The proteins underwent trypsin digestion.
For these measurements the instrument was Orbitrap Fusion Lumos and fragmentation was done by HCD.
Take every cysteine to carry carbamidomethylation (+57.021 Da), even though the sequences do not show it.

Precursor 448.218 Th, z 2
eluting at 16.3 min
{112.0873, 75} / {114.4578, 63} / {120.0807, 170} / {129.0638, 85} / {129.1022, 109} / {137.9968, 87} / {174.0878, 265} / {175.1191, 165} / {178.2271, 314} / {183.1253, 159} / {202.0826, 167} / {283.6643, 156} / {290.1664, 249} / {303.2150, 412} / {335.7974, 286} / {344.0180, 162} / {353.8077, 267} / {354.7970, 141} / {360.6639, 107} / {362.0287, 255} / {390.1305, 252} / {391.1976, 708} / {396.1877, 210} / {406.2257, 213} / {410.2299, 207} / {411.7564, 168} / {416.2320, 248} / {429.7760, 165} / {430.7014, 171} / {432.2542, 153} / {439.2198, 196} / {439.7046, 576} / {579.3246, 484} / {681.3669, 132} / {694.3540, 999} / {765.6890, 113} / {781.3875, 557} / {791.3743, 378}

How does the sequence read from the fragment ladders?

Precursor at m/z 448.218 and 2+, hence neutral mass 894.421 Da.

Beginning at water plus a proton (19.018), read the y ions from the C-terminus:
y1 175.1191: +156.1013 = R
y2 303.2150: +128.0959 = K
y3 432.2542: +129.0392 = E
y4 579.3246: +147.0704 = F
y5 694.3540: +115.0294 = D
y6 781.3875: +87.0335 = S
MH+ - last y ion: 114.04 = N

The matched peptide reads NSDFEKR and has a calculated mass of 894.420 Da.

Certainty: very strong, 99%
Fragment matches: 112.09: imm R-NH3 | 120.08: imm F | 174.09: a2 | 175.12: y1 | 202.08: b2 | 290.17: y4++ | 303.22: y2 | 391.20: y6++ | 432.25: y3 | 439.70: parent-NH3++ | 579.32: y4 | 694.35: y5 | 781.39: y6